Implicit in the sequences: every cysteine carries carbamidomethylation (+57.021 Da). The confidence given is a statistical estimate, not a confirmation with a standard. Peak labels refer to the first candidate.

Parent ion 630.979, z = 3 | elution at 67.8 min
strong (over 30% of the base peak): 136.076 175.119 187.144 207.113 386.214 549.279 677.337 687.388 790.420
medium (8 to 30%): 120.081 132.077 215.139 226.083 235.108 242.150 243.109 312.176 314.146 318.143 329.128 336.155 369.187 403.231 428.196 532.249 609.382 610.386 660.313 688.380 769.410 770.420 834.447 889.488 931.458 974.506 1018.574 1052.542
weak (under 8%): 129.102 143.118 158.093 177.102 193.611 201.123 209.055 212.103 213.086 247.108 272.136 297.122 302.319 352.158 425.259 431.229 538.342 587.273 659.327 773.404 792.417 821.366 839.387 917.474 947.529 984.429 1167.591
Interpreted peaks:
136.076,Imm-Y
790.420,y6
549.279,y4
386.214,y3
677.337,y5
207.113,a2
187.144,internal TL-CO
175.119,y1
369.187,y3-NH3
235.108,b2
660.313,y5-NH3
215.139,internal TL
889.488,y7
336.155,b3
318.143,b3-H2O
1052.542,y8
532.249,y4-NH3
242.150,internal LQ
201.123,internal LS
272.136,y2-NH3
821.366,b8-H2O
431.229,b4-H2O
212.103,internal PN
984.429,b9-H2O
193.611,y3^2+
158.093,y1-NH3
Best hit: AYTLSSTDYVLQYPNR
Conf.: 99%
PTMs: none; Calculated mass: 1889.9159 Da; Matched intensity: 63%; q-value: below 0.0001; Measured neutral mass: 1889.915 Da

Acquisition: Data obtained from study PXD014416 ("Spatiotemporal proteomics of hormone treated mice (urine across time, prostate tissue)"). The specimen is from Mus musculus. Sample details: material: prostate; treatment: untreated; time: 8 weeks. Enzymatic digestion was performed using trypsin. Peptides were fragmented with HCD and the spectra were recorded on Q Exactive.